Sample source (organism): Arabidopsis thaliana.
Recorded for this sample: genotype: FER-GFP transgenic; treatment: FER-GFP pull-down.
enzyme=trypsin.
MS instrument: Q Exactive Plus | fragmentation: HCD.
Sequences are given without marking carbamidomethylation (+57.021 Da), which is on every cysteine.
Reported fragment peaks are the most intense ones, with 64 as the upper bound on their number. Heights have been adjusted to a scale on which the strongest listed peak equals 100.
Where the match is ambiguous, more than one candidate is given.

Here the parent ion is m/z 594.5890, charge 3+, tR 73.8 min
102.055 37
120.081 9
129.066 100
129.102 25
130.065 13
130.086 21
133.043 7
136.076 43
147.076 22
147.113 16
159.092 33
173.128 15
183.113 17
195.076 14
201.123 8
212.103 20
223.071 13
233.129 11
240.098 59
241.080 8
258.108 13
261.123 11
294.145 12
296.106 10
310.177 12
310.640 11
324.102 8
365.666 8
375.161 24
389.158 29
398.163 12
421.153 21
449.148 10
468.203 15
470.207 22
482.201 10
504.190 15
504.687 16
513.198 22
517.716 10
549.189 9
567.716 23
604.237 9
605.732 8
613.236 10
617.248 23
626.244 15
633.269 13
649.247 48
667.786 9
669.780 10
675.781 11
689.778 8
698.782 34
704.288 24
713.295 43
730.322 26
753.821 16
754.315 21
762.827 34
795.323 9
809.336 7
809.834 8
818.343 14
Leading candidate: EQVSLAEWAPYCYK and a calcium ion in place of two protons (+37.947 Da), position not fixed by the fragments
Probability correct: 90%
Alternatives: none
Peak identities: 102.055 a1, 129.102 y1-H2O, 130.086 y1-NH3, 133.043 imm. C(cam), 136.076 imm. Y, 147.076 y2-NH3^2, 147.113 y1, 159.092 imm. W, 173.128 internal-SL-CO, 183.113 internal-SL-H2O, 201.123 internal-SL, 233.129 internal-PY-CO, 240.098 b2-H2O, 241.080 b2-NH3, 258.108 b2, 261.123 internal-PY, 296.106 internal-YC-CO, 310.177 y2, 324.102 internal-YC, 365.666 y5^2, 421.153 internal-PYC, 470.207 y3, 604.237 y9-H2O^2, 613.236 y9^2, 633.269 y4, 669.780 y10^2, 704.288 y11-H2O^2, 713.295 y11^2, 730.322 y5, 753.821 y12-H2O^2, 754.315 y12-NH3^2, 762.827 y12^2, 795.323 b7, 818.343 y13-NH3^2